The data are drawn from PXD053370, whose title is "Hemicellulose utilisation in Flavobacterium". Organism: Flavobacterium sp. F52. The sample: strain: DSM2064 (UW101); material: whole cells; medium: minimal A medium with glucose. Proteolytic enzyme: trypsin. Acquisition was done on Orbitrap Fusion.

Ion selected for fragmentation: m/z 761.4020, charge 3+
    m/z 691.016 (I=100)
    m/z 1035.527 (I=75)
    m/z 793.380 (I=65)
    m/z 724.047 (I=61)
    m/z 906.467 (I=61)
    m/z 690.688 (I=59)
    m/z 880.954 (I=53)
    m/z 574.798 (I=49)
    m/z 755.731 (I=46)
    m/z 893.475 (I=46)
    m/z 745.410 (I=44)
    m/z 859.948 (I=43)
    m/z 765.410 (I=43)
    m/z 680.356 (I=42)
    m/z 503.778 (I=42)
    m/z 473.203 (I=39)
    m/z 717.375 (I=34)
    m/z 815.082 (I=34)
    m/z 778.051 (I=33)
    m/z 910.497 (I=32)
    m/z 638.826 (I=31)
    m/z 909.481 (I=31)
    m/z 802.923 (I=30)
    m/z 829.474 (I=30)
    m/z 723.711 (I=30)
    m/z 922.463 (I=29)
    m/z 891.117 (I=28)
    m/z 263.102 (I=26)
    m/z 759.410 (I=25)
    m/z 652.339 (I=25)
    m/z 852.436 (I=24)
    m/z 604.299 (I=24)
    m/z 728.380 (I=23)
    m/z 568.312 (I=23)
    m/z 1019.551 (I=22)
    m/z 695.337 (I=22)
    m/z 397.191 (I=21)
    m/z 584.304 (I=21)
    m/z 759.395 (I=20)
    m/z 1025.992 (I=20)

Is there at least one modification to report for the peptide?
No modifications to list.

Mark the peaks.
y6	765.410
y7	893.475
y8²⁺	503.778
y12²⁺	745.410
y13²⁺	802.923
y14²⁺	859.948
y15²⁺	909.481
y16³⁺	652.339
y17²⁺	1035.527
y17³⁺	690.688
y18³⁺	723.711
b7	793.380
b7²⁺	397.191
b8	906.467
b9	1019.551
b10²⁺	574.798
b11²⁺	638.826
b13²⁺	759.395
b15²⁺	880.954
y11-NH3²⁺	680.356
precursor-NH3³⁺	755.731
internal FD	263.102
y18³⁺ isotope	724.047

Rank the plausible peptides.
IVDHVNDLLEQIQKDLFDK
Probability: 0.99
Competing matches: nothing close